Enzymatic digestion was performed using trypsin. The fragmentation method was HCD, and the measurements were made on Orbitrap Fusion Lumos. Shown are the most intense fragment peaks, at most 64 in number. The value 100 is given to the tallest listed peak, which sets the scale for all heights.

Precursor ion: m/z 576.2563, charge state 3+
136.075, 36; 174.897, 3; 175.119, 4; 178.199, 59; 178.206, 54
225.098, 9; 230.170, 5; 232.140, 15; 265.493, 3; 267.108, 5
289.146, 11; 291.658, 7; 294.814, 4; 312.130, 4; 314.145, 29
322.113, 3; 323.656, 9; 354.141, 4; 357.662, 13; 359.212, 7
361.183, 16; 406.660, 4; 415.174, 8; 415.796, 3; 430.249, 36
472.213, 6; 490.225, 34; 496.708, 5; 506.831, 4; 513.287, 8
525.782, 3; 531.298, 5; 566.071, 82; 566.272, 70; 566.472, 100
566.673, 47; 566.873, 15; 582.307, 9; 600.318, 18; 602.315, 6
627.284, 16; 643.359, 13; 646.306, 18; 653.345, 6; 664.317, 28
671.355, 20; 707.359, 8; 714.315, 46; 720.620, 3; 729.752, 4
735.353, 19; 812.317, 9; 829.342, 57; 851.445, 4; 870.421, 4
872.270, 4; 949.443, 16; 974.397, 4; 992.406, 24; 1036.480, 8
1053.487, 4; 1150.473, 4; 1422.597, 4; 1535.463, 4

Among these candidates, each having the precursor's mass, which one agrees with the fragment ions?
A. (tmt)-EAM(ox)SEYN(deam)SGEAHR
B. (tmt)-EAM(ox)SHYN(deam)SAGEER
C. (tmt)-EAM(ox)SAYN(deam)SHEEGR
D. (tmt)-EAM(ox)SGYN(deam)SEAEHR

C, that is, (tmt)-EAM(ox)SAYN(deam)SHEEGR. A count of matched b and y ions gives 5 for A, 6 for B, 17 for C and 5 for D.

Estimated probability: 99%
Peak assignments: 175.119 y1+, 232.140 y2+, 361.183 y3+, 490.225 y4+, 627.284 y5+, 314.145 y5++, 714.315 y6+, 357.662 y6++, 829.342 y7+, 415.174 y7++, 992.406 y8+, 496.708 y8++, 1150.473 y10+, 359.212 b1+, 430.249 b2+, 664.317 b4+, 735.353 b5+, 472.213 y4-H2O+, 812.317 y7-NH3+, 406.660 y7-NH3++, 974.397 y8-H2O+, 513.287 b3-CH4SO+, 600.318 b4-CH4SO+, 646.306 b4-H2O+, 671.355 b5-CH4SO+, 949.443 b7-CH4SO+, 1036.480 b8-CH4SO+, 707.359 a5+, 225.098 int. SH, 267.108 int. HE, 354.141 int. SHE, 136.075 immonium Y, 230.170 cleaved tag